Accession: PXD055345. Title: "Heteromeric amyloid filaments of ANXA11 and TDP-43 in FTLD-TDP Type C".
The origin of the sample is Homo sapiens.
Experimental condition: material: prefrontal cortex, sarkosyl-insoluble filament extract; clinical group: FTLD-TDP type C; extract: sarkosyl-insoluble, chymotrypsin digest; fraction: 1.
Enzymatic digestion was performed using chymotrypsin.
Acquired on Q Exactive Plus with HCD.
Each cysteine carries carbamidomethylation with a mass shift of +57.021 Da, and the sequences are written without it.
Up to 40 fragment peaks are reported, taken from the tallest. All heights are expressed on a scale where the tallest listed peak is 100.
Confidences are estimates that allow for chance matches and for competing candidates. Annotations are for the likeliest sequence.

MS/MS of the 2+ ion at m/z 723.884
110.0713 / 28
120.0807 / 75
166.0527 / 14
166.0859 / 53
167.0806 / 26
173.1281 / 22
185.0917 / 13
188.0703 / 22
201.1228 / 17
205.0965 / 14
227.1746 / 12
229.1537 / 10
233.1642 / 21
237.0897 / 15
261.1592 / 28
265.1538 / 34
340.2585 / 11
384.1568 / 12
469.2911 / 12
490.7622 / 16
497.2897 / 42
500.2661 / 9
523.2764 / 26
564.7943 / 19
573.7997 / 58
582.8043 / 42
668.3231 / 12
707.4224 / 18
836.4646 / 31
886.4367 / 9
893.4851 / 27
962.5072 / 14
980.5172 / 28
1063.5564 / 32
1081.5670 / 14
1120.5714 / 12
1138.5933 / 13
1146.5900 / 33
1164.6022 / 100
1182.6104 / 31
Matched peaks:
166.09: y1
265.15: y2
261.16: b2
497.29: b4
707.42: b6
836.46: b7
893.49: b8
980.52: b9
490.76: b9²⁺
1081.57: b10
1182.61: b11
962.51: b9-H2O
1063.56: b10-H2O
1164.60: b11-H2O
582.80: b11-H2O²⁺
233.16: a2
469.29: a4
173.13: int. TV-CO
201.12: int. TV
110.07: immonium H
120.08: immonium F
Peptide: FLVHPIEGSTTVF - high
Modified residues: none | Monoisotopic mass: 1445.7555 Da | Explained intensity: 67% | Backbone bonds with an ion: 9 of 12 | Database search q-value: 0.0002 | Protein's organism: Homo sapiens | Observed mass: 1445.753 Da